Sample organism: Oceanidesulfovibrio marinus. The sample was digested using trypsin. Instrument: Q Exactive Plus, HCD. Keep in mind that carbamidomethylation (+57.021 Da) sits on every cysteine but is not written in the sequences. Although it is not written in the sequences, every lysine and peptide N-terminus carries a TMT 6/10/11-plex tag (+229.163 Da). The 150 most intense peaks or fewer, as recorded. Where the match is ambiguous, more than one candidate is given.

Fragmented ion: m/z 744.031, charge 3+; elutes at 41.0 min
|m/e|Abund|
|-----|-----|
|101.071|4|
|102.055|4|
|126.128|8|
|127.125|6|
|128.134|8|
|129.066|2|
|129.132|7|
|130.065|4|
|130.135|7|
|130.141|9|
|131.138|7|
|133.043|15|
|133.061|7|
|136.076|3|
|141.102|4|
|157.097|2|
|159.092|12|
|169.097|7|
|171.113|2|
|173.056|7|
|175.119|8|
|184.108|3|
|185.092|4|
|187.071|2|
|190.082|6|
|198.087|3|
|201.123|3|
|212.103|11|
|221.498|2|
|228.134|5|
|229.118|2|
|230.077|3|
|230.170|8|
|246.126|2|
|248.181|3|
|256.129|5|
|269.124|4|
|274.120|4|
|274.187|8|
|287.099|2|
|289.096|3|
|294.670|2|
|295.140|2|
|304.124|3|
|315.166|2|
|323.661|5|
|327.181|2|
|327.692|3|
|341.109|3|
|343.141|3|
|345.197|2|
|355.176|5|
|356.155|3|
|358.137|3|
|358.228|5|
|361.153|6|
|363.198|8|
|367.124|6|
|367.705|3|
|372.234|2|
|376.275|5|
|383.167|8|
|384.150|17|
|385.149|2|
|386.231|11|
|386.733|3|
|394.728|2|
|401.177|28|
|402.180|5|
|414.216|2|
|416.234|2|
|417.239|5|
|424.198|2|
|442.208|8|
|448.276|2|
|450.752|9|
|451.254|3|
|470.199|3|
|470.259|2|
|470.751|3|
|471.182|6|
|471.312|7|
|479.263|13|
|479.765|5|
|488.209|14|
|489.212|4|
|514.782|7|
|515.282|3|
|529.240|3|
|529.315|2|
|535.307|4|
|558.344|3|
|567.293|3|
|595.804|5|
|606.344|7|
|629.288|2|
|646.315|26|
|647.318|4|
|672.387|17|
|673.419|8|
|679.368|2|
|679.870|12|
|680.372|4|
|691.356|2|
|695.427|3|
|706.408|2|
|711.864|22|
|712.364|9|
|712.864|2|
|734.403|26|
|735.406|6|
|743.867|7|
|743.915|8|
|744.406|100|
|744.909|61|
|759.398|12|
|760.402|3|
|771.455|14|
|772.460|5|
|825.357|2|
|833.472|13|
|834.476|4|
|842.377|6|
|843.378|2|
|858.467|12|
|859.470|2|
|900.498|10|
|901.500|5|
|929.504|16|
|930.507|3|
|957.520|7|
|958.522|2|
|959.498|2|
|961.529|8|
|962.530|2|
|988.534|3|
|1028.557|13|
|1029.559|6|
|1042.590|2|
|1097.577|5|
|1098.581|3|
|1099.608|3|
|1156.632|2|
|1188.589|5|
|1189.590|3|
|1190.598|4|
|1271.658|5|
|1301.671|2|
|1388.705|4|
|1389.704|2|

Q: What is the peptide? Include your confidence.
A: QISNVEGACLSPAWSPNGN
ID confidence: 0.99

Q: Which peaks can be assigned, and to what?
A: y(1) = 133.061; y(2) = 190.082; y(3) = 304.124; y(4) = 401.177; y(5) = 488.209; y(8) = 842.377; b(1) = 358.228; b(2) = 471.312; b(3) = 558.344; b(4) = 672.387; b(5) = 771.455; b(6) = 900.498; b(7) = 957.520; b(8) = 1028.557; b(9) = 1188.589; b(10) = 1301.671; b(11) = 1388.705; y(2)-17 = 173.056; y(3)-17 = 287.099; y(4)-18 = 383.167; y(4)-17 = 384.150; y(5)-18 = 470.199; y(5)-17 = 471.182; y(8)-17 = 825.357; SPA internal = 256.129; PNG internal = 269.124; GAC internal = 289.096; ISN internal = 315.166; CLS-18 internal = 343.141; PAW internal = 355.176; SPNG internal = 356.155; CLS internal = 361.153; GACL internal = 402.180; SPAW internal = 442.208; immonium Q = 101.071; immonium E = 102.055; immonium C(cam) = 133.043; immonium W = 159.092; whole tag = 230.170; tag reporter = 126.128; tag reporter = 127.125; tag reporter = 128.134; tag reporter = 129.132; tag reporter = 130.135; tag reporter = 130.141; tag reporter = 131.138; y(5) M+1 = 489.212; b(5) M+1 = 772.460; y(8) M+1 = 843.378; b(6) M+1 = 901.500; b(7) M+1 = 958.522; b(8) M+1 = 1029.559; b(9) M+1 = 1189.590; b(9) M+2 = 1190.598; b(11) M+1 = 1389.704

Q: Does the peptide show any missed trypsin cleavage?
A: No missed sites.